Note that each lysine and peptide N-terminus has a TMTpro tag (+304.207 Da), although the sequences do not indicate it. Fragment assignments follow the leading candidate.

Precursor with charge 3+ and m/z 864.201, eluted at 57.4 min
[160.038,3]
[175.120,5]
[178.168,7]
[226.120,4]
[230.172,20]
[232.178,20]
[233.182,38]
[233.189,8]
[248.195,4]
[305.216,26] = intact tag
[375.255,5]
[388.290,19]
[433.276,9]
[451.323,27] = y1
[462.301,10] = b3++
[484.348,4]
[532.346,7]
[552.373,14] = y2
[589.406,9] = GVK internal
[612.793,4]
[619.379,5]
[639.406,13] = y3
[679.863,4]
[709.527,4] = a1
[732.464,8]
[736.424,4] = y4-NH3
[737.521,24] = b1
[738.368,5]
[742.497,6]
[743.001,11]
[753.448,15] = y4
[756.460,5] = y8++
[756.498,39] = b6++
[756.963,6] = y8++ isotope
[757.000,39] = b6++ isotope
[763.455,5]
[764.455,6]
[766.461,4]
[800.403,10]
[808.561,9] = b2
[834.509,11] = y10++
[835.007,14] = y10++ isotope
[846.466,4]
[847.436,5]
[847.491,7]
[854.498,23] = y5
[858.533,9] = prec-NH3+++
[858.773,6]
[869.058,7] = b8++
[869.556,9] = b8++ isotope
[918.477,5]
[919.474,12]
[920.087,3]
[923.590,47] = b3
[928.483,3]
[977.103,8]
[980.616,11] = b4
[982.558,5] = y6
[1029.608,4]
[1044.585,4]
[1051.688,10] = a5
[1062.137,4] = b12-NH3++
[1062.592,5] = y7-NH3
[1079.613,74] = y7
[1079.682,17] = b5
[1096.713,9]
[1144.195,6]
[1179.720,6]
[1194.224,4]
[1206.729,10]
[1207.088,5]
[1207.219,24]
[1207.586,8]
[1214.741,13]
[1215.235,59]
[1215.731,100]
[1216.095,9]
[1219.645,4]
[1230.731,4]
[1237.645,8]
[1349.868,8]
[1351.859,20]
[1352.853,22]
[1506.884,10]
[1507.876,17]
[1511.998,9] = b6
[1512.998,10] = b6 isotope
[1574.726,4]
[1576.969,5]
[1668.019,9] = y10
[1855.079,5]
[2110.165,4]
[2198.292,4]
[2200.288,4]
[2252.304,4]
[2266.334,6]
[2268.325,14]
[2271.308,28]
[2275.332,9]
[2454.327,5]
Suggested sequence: KADGVKPQTNSTK
Confidence: 99%
Mods: only the fixed ones | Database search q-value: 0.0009

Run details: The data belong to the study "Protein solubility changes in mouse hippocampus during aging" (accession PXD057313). Taxonomy: Mus musculus. Experimental condition: run type: fraction series; material: hippocampus; fraction: 14. The proteins were cleaved with trypsin. The instrument was Orbitrap Exploris 480, and the fragmentation method was HCD.